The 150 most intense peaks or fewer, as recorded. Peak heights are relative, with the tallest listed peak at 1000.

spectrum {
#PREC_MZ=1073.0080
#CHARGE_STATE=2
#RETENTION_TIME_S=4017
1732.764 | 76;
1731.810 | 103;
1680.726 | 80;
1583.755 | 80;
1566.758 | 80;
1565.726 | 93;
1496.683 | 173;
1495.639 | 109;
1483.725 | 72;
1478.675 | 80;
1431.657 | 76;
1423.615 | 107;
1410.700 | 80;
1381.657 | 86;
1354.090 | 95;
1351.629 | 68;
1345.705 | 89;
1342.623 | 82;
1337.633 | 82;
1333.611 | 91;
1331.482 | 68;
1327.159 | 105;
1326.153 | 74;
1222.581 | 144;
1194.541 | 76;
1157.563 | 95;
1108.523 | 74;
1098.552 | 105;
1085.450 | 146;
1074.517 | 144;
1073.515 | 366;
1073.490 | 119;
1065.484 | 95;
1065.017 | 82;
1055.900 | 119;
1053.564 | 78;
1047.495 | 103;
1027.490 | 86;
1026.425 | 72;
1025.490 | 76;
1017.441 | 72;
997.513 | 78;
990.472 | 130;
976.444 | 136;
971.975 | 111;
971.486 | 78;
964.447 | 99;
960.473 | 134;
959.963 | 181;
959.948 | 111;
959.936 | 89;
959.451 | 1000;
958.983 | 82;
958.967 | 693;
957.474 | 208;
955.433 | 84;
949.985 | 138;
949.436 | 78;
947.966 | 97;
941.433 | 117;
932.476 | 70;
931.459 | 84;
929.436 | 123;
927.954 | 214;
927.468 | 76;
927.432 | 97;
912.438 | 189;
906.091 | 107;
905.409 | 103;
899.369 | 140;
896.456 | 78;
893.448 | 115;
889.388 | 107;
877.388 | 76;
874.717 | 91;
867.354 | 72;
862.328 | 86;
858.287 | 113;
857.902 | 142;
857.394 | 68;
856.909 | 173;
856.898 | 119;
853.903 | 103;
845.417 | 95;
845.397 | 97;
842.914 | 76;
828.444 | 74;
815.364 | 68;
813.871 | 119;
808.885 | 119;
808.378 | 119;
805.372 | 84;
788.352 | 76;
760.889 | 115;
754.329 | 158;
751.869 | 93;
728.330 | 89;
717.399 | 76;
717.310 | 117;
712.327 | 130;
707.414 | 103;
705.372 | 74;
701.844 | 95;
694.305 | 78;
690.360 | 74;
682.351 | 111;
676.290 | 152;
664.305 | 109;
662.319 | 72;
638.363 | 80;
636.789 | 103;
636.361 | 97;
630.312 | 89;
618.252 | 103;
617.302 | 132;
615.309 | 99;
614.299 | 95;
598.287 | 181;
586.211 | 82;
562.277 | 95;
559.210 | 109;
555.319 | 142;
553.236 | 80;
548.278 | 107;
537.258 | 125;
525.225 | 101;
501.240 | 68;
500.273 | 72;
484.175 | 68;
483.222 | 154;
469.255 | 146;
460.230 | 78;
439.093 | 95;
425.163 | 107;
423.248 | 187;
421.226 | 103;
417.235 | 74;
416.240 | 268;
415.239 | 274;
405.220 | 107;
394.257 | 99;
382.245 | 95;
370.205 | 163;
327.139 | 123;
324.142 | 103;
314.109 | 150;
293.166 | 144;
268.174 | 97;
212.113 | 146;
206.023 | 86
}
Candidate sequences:
- DIPNPIGSENSEKTTM[Oxidation]PLW | fairly high
Modifications: oxidation on M16 | Chemical formula: C93H145N23O33S | Calculated monoisotopic mass: 2144.0096 Da | Share of listed intensity explained: 13% | Backbone bonds with an ion: 8 of 18 | Measured neutral mass: 2144.001 Da | Order not shown by the fragments: D1-I2, P3-P5, I6-S8, S11-K13, P17-W19
Peaks accounted for: 415.239 y3 | 537.258 b5 | 562.277 y4 | 690.360 b7-NH3 | 856.898 b16-H2O++ | 857.394 b16-H2O++ isotope | 905.409 b17-H2O++ | 958.967 y17++ | 1108.523 y9 | 1222.581 y10 | 1333.611 y11-H2O | 1351.629 y11 | 1381.657 b13 | 1478.675 y13-NH3 | 1565.726 b15-H2O | 1566.758 b15-NH3 | 1583.755 b15

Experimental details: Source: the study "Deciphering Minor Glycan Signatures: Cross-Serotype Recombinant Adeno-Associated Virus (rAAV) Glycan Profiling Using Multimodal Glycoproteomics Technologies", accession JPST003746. The sample: organism: adeno-associated virus (recombinant vector); strain: AAV serotype 5; material: purified recombinant AAV vector preparation. Protease used: Asp-N. Spectra were acquired on timsTOF fleX MALDI-2.